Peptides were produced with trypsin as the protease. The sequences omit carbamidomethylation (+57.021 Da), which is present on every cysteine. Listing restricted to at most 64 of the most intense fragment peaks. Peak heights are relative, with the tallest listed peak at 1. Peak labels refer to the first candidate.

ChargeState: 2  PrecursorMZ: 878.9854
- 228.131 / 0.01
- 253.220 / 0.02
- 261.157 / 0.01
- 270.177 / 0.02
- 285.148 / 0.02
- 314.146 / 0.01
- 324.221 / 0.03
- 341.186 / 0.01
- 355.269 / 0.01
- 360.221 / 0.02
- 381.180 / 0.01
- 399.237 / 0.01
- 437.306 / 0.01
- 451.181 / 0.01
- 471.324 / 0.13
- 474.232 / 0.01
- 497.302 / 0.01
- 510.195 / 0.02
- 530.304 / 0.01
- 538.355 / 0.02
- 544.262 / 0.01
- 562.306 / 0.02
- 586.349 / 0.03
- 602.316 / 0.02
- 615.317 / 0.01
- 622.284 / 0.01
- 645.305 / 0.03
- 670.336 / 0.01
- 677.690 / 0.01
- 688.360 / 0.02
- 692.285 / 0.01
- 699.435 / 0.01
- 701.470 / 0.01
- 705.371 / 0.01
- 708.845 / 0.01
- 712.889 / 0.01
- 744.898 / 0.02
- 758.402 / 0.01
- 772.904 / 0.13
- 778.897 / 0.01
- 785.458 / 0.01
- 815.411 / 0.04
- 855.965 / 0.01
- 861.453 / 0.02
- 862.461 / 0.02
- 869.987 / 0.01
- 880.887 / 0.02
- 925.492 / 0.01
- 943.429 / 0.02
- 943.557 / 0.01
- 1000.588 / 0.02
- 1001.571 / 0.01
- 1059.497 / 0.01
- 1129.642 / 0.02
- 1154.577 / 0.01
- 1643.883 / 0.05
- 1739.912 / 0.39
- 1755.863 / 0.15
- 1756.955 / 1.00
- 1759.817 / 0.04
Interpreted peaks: b3+ 270.177, y4+ 471.324, b5+ 497.302, y5+ 586.349, y6+ 699.435, y14++ 772.904, parent-H2O++ 869.987, y8+ 943.557, y9+ 1000.588, y10+ 1129.642, b11-NH3+ 1154.577, y15+ 1643.883, parent+ 1756.955
Call: IVGINMEGPFLDPVKK, probability 99%
PTMs: none
Formula: C81H133N19O22S
Calculated monoisotopic mass: 1755.9593 Da
Matched intensity: 54%
Cleavages seen: 10 of 15
Neutral mass: 1755.956 Da
Order not fixed by the main ion series: I4-N5, P9-F10, P13-K16